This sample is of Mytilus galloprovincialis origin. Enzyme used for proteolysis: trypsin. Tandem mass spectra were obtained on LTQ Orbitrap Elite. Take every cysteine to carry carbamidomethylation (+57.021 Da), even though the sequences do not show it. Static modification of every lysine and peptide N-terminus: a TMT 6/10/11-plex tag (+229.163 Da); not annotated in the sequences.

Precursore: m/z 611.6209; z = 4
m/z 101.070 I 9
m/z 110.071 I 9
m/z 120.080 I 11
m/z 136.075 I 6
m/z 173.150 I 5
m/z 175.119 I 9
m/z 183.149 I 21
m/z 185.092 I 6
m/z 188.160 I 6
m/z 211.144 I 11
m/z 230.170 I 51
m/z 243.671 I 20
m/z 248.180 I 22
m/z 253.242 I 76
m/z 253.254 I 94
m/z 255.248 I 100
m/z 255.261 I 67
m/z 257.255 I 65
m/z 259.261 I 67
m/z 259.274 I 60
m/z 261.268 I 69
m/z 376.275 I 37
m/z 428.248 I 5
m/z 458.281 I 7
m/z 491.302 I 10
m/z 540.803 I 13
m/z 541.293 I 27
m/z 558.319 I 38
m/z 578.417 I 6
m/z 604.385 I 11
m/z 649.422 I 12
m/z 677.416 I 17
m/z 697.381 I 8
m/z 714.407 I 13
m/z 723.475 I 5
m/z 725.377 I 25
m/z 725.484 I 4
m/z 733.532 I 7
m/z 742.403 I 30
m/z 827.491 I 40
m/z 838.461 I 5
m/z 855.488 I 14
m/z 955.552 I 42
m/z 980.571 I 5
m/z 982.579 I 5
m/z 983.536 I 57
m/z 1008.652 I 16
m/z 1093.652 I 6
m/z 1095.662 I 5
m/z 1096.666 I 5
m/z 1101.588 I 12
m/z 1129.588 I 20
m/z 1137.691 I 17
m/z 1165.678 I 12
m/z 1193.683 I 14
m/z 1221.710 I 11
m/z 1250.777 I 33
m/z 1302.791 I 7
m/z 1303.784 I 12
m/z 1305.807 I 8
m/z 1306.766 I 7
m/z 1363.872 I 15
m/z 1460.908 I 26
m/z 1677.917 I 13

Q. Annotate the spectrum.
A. {"101.07": "immonium Q", "120.08": "immonium F", "230.17": "intact tag", "376.28": "y1", "428.25": "b6²⁺", "540.80": "b8²⁺", "541.29": "b3-NH3", "558.32": "b3", "714.41": "a5", "725.38": "b5-NH3", "733.53": "y2", "742.40": "b5", "827.49": "a6", "838.46": "b6-NH3", "855.49": "b6", "1008.65": "y4", "1137.69": "y5", "1193.68": "b9", "1250.78": "y6", "1306.77": "b10", "1363.87": "y7"}

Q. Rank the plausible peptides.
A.
1. GRDPSIQPILEQFKK, confident